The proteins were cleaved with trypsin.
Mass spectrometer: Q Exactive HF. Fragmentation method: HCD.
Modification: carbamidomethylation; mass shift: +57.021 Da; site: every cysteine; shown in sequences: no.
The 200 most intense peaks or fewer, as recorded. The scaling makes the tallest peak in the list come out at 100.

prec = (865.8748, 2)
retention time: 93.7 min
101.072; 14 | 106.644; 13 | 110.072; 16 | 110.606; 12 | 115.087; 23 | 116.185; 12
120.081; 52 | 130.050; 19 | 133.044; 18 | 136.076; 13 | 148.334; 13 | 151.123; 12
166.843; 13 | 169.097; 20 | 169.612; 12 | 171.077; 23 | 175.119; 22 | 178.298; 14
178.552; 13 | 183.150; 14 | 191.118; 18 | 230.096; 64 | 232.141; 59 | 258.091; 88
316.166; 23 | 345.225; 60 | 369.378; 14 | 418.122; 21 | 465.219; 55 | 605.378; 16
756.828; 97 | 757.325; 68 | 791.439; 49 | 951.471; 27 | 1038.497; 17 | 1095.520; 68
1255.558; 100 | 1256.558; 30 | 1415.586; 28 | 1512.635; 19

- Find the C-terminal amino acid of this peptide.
  R, that is, arginine.

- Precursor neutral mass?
  The calculation (m/z − 1.00728) × 2 returns 1729.735 Da.

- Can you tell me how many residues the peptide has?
  Its length is 15 residues.

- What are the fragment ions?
  175.119: y1 +R | 232.141: y2 +G | 345.225: y3 +I | 605.378: y5 +FI | 791.439: y7 +GE | 951.471: y8 +C | 1038.497: y9 +S | 1095.520: y10 +G | 1255.558: y11 +C | 1415.586: y12 +C | 1512.635: y13 +P | 756.828: y13++ | 316.166: b3 +FAP | 191.118: a2 | 169.097: int AP | 230.096: int PC-CO | 258.091: int PC | 418.122: int PCC | 120.081: imm. F | 133.044: imm. C(cam) | 757.325: y13++ 13C | 1256.558: y11 13C

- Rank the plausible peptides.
  - FAPCCGSCGEFIIGR, 99%

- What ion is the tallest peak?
  Peak at m/z 1255.558, assigned y11: the last 11 residues (CGSCGEFIIGR), charge 1+.